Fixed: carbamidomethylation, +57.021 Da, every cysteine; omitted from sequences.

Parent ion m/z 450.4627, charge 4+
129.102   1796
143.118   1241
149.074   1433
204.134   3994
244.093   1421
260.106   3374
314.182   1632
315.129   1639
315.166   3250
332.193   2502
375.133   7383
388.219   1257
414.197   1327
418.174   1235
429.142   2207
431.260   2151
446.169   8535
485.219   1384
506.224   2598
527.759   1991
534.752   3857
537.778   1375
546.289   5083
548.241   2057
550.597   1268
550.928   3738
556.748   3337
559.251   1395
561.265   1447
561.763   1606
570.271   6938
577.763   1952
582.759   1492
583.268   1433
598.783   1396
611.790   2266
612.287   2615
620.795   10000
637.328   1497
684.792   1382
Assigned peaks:
mz,ion
129.102,y1-H2O
204.134,y2
244.093,internal-QD
260.106,b2
314.182,y3-H2O
315.129,internal-QDA
315.166,y3-NH3
332.193,y3
375.133,b3
418.174,a4
429.142,b4-NH3
431.260,y4
446.169,b4
485.219,y9++
534.752,y10++
559.251,b5
561.265,y11-H2O++
561.763,y11-NH3++
570.271,y11++
611.790,y12-H2O++
612.287,y12-NH3++
620.795,y12++
Hits:
1. MQDAITAVINSADVQGK plus a calcium ion in place of two protons (+37.947 Da), site not determined: probable, 90%
Protein match: Allophycocyanin beta chain (apcB, Q01952); Species: Synechocystis sp.; Observed mass: 1797.822 Da

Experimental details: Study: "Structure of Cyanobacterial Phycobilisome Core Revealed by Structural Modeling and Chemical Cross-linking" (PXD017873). The material is from Synechocystis sp. PCC 6803 substr. GT-S. Sample conditions: treatment: BS3 chemical cross-linking. The proteins had been digested by trypsin. Instrument used: Q Exactive HF.